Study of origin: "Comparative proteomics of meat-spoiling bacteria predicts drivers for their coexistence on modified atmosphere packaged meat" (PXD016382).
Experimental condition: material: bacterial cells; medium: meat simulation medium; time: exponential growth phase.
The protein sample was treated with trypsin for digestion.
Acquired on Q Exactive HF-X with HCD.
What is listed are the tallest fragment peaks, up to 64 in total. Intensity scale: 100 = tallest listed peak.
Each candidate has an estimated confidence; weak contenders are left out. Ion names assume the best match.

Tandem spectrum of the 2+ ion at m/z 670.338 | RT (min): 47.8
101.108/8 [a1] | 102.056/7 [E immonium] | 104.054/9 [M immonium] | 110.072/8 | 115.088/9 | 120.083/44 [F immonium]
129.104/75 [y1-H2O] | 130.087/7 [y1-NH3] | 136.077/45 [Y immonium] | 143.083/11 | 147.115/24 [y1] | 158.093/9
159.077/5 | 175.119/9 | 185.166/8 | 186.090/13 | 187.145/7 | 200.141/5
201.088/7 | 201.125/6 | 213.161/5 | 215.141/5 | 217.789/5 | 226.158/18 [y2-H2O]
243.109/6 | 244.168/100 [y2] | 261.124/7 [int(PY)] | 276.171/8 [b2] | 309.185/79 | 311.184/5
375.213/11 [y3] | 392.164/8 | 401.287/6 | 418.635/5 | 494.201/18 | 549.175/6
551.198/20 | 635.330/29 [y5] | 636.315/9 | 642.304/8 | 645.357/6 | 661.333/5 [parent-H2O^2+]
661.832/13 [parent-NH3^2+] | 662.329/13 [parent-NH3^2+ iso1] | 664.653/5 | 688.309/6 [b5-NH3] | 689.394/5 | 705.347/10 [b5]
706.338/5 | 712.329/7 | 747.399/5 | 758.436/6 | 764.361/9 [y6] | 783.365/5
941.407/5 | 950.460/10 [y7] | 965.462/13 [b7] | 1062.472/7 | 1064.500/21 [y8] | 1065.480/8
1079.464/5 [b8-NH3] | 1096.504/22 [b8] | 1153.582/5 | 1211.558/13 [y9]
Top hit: KFNWEPYMPK
Estimated probability: 99%
Close rivals: none close
Molecular formula: C65H90N14O15S
Monoisotopic mass: 1338.6431 Da
Intensity explained: 60%
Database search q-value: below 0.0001
Protein match: Pyridoxal phosphate-dependent aminotransferase (KII88_03940, A0AB35FYQ3)
Protein positions: 315-324
Observed mass: 1338.661 Da
Order taken from the database: P6-Y7